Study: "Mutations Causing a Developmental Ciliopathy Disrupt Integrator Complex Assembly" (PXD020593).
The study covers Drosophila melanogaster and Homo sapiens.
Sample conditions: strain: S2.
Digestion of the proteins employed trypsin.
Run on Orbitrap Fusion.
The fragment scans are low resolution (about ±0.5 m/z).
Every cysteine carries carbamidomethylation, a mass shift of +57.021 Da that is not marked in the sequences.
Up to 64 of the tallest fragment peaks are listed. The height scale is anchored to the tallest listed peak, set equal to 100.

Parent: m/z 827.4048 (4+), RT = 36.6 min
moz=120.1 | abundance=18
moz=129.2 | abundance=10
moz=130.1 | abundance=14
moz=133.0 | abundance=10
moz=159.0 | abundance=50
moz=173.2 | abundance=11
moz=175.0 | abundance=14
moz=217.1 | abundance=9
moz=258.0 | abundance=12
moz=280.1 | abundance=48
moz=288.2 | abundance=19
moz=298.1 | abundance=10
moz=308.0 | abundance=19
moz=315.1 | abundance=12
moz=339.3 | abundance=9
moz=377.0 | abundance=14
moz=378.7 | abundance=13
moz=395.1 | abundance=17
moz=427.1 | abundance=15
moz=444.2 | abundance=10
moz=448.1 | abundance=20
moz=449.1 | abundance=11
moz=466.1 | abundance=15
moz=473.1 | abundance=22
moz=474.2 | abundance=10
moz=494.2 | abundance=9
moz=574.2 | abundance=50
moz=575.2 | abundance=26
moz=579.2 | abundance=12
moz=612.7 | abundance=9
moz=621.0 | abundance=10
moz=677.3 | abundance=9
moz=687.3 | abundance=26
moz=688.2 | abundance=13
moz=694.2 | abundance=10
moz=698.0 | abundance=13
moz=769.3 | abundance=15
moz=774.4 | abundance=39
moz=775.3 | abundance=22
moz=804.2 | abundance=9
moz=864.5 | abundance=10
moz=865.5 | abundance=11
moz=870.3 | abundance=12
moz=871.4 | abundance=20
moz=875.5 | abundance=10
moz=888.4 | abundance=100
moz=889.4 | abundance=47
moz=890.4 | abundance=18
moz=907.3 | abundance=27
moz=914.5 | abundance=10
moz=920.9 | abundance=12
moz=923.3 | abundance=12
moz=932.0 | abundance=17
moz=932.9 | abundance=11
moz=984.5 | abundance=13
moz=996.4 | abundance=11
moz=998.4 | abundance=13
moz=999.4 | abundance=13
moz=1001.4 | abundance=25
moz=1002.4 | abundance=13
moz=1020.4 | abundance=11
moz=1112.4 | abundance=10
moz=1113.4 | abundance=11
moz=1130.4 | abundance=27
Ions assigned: 175.0 [y1 +R], 288.2 [y2 +L], 473.1 [y4 +NA], 574.2 [y5 +T], 687.3 [y6 +L], 774.4 [y7 +S], 888.4 [y8 +N], 1001.4 [y9 +I], 1130.4 [y10 +E], 308.0 [b2 +CF], 395.1 [b3 +S], 466.1 [b4 +A], 579.2 [b5 +I], 875.5 [b15++], 932.0 [b16++ +L], 870.3 [y8-H2O], 871.4 [y8-NH3], 984.5 [y9-NH3], 377.0 [b3-H2O], 133.0 [a1], 280.1 [a2], 120.1 [imm F], 159.0 [imm W], 688.2 [y6 iso1], 775.3 [y7 iso1], 889.4 [y8 iso1], 1002.4 [y9 iso1]
Assignment: CFSAIATNFQNQHTELWQEINSLTNALR (high, 99%)
Calculated monoisotopic mass: 3305.5888 Da
Share of listed intensity explained: 60%
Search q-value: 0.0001
Source protein: Integrator complex subunit 10 (IntS10, Q9VZM7)
Location: 63-90
Taxon: Drosophila melanogaster
Stretches of unproven order: C1-F2, A6-E15, W17-Q18, N25-A26